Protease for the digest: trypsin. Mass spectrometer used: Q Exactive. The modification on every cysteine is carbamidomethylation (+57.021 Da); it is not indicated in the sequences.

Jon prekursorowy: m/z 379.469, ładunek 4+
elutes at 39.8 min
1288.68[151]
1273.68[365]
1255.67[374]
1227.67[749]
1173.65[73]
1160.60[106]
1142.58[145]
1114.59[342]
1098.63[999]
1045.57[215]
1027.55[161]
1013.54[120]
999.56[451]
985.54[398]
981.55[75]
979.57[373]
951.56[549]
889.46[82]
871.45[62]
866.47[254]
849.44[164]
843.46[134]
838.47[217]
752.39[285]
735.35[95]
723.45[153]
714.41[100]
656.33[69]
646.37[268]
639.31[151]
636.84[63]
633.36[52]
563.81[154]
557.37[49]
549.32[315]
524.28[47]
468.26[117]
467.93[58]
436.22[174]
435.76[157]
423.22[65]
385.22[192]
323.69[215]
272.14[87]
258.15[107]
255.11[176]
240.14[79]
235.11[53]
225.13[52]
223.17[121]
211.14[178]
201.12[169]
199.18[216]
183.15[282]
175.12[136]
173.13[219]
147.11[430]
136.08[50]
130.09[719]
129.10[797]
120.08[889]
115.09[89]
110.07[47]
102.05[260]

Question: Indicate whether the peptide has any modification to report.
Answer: No modifications to list.

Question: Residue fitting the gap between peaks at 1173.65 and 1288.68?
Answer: With a residue mass of 115.03, aspartate (D) matches the gap of 115.03.

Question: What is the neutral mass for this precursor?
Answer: The calculation (m/z − 1.00728) × 4 returns 1513.847 Da.

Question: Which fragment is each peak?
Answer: Imm-E = 102.05, Imm-F = 120.08, y1-H2O = 129.10, y1-NH3 = 130.09, y1 = 147.11, a2 = 199.18, y2-H2O = 258.15, IDR internal = 385.22, y3 = 423.22, y11 3+ = 467.93, y5 = 633.36, y9 = 1173.65, y10 = 1288.68

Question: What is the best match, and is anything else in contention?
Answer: LIDRPMRPLFEK
Confidence in the match: 0.99
Next best: none in contention

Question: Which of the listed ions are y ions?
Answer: y1, y3, y5, y9, y10 and y11.

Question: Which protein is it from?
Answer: Polyribonucleotide nucleotidyltransferase (pnp, A0A0B7H0R7, Treponema phagedenis), residues 92 to 103 (not unique: other genes encoding it, 1).

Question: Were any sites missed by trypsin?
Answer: No.